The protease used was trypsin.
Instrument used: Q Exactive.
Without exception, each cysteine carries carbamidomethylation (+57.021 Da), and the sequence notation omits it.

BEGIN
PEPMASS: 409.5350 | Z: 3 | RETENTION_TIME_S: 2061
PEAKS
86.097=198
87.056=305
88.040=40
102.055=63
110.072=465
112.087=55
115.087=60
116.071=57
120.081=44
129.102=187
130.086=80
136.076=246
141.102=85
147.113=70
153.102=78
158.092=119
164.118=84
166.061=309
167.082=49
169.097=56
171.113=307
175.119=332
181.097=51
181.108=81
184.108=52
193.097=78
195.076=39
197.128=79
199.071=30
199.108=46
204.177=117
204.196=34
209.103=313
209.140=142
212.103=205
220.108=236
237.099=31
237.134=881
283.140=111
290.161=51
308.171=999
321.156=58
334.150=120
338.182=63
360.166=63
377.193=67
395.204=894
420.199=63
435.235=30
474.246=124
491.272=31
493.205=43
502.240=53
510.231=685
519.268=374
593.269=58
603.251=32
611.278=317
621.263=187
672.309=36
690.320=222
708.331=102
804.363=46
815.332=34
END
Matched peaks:
- 175.119: y1
- 338.182: y2
- 395.204: y3
- 510.231: y4
- 611.278: y5
- 708.331: y6
- 237.134: b2
- 308.171: b3
- 519.268: b5
- 158.092: y1-NH3
- 321.156: y2-NH3
- 377.193: y3-H2O
- 493.205: y4-NH3
- 593.269: y5-H2O
- 690.320: y6-H2O
- 804.363: y7-H2O
- 290.161: b3-H2O
- 502.240: b5-NH3
- 209.140: a2
- 491.272: a5
- 141.102: AP-CO internal
- 169.097: AP internal
- 171.113: PT-CO internal
- 181.097: PT-H2O internal
- 181.108: HA-CO internal
- 184.108: PN-CO internal
- 199.108: PT internal
- 209.103: HA internal
- 212.103: PN internal
- 283.140: APN internal
- 420.199: HAPN internal
- 87.056: imm. N
- 88.040: imm. D
- 110.072: imm. H
- 112.087: imm. R-NH3
- 136.076: imm. Y
Proposed peptide: VHAPNPTDGYR
Confidence: confident
Calculated monoisotopic mass: 1225.5840 Da
Bond coverage: 8 of 10